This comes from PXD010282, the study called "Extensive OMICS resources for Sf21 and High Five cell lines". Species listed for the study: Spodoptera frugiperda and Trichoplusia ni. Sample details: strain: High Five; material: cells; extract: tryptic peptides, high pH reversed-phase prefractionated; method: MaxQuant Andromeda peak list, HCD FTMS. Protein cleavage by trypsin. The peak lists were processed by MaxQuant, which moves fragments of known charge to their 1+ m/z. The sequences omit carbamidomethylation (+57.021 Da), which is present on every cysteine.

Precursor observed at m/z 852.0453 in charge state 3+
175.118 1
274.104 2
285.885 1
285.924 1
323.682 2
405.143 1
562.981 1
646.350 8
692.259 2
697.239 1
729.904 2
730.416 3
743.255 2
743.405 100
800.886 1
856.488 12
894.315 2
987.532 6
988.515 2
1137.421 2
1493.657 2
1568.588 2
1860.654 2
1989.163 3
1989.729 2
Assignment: SFESPDTWEHYPM(ox)TSPALGETR [toss-up, 60%]
Observed mass: 2553.114 Da
Peak labels: y1+ = 175.12; y6++ = 323.68; y6+ = 646.35; y7+ = 743.41